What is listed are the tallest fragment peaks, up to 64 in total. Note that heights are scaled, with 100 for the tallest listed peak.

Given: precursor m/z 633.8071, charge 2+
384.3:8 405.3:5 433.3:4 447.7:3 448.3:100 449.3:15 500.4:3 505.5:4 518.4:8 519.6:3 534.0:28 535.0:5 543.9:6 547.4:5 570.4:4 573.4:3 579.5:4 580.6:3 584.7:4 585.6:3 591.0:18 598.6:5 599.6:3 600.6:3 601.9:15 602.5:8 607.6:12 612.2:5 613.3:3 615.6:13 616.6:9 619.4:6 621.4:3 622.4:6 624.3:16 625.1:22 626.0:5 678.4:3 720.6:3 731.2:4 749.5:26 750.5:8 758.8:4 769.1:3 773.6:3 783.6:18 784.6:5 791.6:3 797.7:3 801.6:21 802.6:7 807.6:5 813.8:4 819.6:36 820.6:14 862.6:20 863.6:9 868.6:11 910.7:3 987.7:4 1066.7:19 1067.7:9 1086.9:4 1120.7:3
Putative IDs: {"SIGM(ox)IDSVPGM(ox)K": "near certain"}
PTMs: oxidation on M4 and oxidation on M11 | Formula: C52H91N13O19S2 | Theoretical neutral mass: 1265.5996 Da | Precursor mass error: +0.1 ppm | Explained intensity: 58% | Cleavages seen: 6 of 11 | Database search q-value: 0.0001 | Species: Selaginella moellendorffii | Observed mass: 1265.600 Da | Order not shown by the fragments: S1-I2, G3-M4, D6-S7, P9-M11
Explained peaks: y4 (448.3), b8 (819.6), y10(2+) (534.0), y7 (749.5), prec-H2O(2+) (625.1), b8-H2O (801.6), y8 (862.6), y10 (1066.7), y4 isotope (449.3), b8 isotope (820.6), y8 isotope (863.6), y10 isotope (1067.7), y7 isotope (750.5), b5 (518.4), b8-H2O isotope (802.6), b4 (405.3), y5 (547.4), b7 (720.6), b11 (1120.7), b5-H2O (500.4)

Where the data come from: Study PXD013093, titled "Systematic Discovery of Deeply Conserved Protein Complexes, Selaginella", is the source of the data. The sample is from Selaginella moellendorffii. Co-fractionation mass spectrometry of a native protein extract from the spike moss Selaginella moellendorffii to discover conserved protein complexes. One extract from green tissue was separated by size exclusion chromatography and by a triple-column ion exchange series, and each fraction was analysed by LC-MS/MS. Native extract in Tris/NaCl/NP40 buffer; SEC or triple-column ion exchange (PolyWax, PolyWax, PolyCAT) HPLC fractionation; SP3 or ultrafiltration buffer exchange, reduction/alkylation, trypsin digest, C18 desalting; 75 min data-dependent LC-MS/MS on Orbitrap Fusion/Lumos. The sample: run type: fraction series; material: green tissue; extract: native protein extract, size exclusion chromatography; fraction: SEC fraction 20. Peptides were produced with trypsin as the protease. Mass spectrometer: Orbitrap Fusion Lumos. Fragment m/z values are accurate only to about 0.5.